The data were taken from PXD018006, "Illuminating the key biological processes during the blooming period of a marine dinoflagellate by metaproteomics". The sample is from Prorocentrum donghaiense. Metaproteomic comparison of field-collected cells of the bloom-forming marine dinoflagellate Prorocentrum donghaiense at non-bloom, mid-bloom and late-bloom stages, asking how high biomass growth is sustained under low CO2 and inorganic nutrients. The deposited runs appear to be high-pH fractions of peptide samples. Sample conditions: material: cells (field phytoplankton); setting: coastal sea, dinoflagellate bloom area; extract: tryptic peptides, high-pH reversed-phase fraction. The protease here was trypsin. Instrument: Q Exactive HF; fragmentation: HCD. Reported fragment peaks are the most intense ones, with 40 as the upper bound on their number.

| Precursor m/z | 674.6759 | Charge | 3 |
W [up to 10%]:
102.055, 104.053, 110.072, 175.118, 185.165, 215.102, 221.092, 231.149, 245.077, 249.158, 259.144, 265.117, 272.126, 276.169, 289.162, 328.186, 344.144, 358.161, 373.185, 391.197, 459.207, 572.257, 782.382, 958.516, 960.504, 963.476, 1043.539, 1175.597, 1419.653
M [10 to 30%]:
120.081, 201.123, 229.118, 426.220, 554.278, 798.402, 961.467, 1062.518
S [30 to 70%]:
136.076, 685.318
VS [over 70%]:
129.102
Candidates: {"FKDLVDELTYIMQHNR": "99%"}
Mods: none
Chemical formula: C90H140N24O27S
Calculated mass: 2021.0040 Da
Bond coverage: 12 of 15
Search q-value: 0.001
Order not shown by the fragments: F1-K2, L4-V5, D6-E7
Fragment annotation: 685.32 is y5, 136.08 is imm. Y, 120.08 is imm. F, 961.47 is y7, 798.40 is y6, 1062.52 is y8, 229.12 is int. DL, 554.28 is y4, 426.22 is y3, 201.12 is int. DL-CO, 276.17 is b2, 245.08 is int. DE, 175.12 is y1, 391.20 is b3, 289.16 is y2, 110.07 is imm. H, 358.16 is int. DEL, 1419.65 is y11, 104.05 is imm. M, 328.19 is int. DLV, 344.14 is int. VDE, 373.19 is b3-H2O, 1175.60 is y9, 215.10 is int. VD, 265.12 is int. TY, 259.14 is b2-NH3, 1043.54 is b9-H2O, 102.06 is imm. E, 960.50 is b8, 459.21 is int. DELT